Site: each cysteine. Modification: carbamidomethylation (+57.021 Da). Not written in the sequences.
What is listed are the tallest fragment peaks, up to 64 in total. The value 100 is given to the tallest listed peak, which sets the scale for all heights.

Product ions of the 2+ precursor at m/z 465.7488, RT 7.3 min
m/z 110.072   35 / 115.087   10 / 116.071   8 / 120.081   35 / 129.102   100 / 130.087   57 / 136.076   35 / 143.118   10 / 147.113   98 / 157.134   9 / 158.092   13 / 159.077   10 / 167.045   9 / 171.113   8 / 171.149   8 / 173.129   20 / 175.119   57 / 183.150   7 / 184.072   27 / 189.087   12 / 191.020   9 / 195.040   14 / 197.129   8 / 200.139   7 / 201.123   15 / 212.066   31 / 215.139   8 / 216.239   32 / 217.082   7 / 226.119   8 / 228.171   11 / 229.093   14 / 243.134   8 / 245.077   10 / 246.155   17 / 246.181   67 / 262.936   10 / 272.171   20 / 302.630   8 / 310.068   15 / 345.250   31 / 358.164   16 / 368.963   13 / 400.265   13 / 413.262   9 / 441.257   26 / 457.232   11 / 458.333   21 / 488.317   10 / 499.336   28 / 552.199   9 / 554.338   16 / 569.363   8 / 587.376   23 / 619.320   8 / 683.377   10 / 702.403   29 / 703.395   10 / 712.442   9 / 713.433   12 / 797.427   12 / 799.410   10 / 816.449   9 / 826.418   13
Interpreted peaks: 147.113 (y1) | 246.181 (y2) | 345.250 (y3) | 458.333 (y4) | 587.376 (y5) | 702.403 (y6) | 816.449 (y7) | 229.093 (b2) | 129.102 (y1-H2O) | 130.087 (y1-NH3) | 228.171 (y2-H2O) | 569.363 (y5-H2O) | 212.066 (b2-NH3) | 457.232 (p-NH3²⁺) | 358.164 (int(DEL))
Proposed sequence: NNDELVVK (99%)
Mods: none
Formula: C39H67N11O15
Theoretical neutral mass: 929.4818 Da
Error: +1.3 ppm
Intensity explained: 42%
Cleavages seen: 7 of 7
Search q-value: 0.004
From protein: U3 small nucleolar RNA-associated protein 18 homolog (LOC100834791, I1HH75)
Position in protein: 218-225
Protein's organism: Brachypodium distachyon
Measured neutral mass: 929.483 Da

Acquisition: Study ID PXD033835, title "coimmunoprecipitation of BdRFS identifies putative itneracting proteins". organism=Brachypodium distachyon. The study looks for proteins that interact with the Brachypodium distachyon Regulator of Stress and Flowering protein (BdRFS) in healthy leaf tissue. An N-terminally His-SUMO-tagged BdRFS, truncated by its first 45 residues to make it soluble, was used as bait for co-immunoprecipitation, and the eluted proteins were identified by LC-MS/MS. Recorded for this sample: material: leaf; health: healthy; extract: co-immunoprecipitation eluate, in-gel trypsin digest. The proteins were cleaved with trypsin. Acquisition: HCD on Q Exactive HF.